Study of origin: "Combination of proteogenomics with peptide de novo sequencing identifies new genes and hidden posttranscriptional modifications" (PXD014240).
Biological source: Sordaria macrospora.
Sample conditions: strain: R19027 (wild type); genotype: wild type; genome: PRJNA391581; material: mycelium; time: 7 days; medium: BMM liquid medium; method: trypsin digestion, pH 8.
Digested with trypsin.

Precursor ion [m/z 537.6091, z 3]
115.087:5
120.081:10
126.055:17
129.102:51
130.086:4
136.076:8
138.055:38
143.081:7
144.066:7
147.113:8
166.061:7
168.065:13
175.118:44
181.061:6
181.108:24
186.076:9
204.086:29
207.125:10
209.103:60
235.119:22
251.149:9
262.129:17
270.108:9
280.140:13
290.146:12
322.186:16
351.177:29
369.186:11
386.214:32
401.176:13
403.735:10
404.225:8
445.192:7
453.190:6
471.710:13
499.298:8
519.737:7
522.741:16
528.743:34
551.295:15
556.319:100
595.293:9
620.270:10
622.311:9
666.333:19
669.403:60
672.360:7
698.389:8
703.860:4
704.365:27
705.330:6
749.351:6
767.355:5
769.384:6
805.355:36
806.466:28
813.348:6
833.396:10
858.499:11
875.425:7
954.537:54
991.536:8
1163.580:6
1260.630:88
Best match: HAAAPGDGQHLGLPNR
Assignment confidence: very strong
Runners-up: -
Modifications: none | Mass error: -1.2 ppm | Share of listed intensity explained: 54% | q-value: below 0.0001 | From protein: alpha-glucosidase (SMACR_08660, A0A8S8ZKC9) | Position in protein: 467-482 | Protein's organism: Sordaria macrospora | Peptide ends: one end was not made by the enzyme
Ion assignments: 175.118 y1 | 386.214 y3 | 499.298 y4 | 556.319 y5 | 669.403 y6 | 806.466 y7 | 403.735 y7 2+ | 991.536 y9 | 1163.580 y11 | 1260.630 y12 | 209.103 b2 | 280.140 b3 | 351.177 b4 | 620.270 b7 | 805.355 b9 | 471.710 b10 2+ | 369.186 y3-NH3 | 622.311 y12-NH3 2+ | 262.129 b3-H2O | 519.737 b11-NH3 2+ | 181.108 a2 | 115.087 int. AA-CO | 143.081 int. AA | 251.149 int. HL | 270.108 int. PGD